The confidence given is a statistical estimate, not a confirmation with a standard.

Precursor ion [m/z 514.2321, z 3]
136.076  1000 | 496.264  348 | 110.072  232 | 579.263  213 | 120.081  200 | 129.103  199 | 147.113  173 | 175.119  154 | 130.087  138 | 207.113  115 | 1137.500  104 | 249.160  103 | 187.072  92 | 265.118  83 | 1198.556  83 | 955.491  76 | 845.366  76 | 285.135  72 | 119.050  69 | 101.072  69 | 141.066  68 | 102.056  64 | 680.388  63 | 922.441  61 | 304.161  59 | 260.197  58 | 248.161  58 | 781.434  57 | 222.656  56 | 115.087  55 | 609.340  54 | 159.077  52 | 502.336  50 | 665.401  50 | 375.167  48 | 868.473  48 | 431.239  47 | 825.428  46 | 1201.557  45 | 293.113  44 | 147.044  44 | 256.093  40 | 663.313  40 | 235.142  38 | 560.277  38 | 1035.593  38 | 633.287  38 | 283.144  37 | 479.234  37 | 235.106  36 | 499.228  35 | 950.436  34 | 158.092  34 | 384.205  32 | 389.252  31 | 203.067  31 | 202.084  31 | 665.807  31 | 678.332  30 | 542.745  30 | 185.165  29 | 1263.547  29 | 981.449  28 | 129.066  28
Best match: FHVDYNSVSDETK
Confidence: 90%
Molecular formula: C67H97N17O25
Theoretical neutral mass: 1539.6842 Da
Precursor mass error: -6.3 ppm
Explained intensity: 47%
Protein match: GOLD domain-containing protein (Tb04.1D20.110, Q57Y39)
Neutral mass: 1539.674 Da
Residues the ladder does not order: F1-H2, Y5-S7, S9-E11
Marked peaks:
136.076  1000 imm. Y | 496.264  348 none | 110.072  232 imm. H | 579.263  213 y5 | 120.081  200 imm. F | 129.103  199 y1-H2O | 147.113  173 y1 | 175.119  154 none | 130.087  138 y1-NH3 | 207.113  115 none | 1137.500  104 none | 249.160  103 none | 187.072  92 none | 265.118  83 none | 1198.556  83 none | 955.491  76 none | 845.366  76 b7-H2O | 285.135  72 b2 | 119.050  69 none | 101.072  69 none | 141.066  68 none | 102.056  64 imm. E | 680.388  63 none | 922.441  61 none | 304.161  59 none | 260.197  58 none | 248.161  58 y2 | 781.434  57 none | 222.656  56 none | 115.087  55 none | 609.340  54 none | 159.077  52 none | 502.336  50 none | 665.401  50 none | 375.167  48 none | 868.473  48 none | 431.239  47 none | 825.428  46 none | 1201.557  45 none | 293.113  44 none | 147.044  44 none | 256.093  40 none | 663.313  40 none | 235.142  38 none | 560.277  38 none | 1035.593  38 none | 633.287  38 none | 283.144  37 none | 479.234  37 none | 235.106  36 none | 499.228  35 b4 | 950.436  34 none | 158.092  34 none | 384.205  32 b3 | 389.252  31 none | 203.067  31 internal SD | 202.084  31 internal NS | 665.807  31 none | 678.332  30 y6 | 542.745  30 none | 185.165  29 none | 1263.547  29 none | 981.449  28 none | 129.066  28 none

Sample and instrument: The material is from Trypanosoma brucei. The sample: material: cells; time: bloodstream form. The enzyme used for digestion was trypsin. Mass spectrometer: Q Exactive. The software merged each recognised isotope cluster into one peak at charge 1.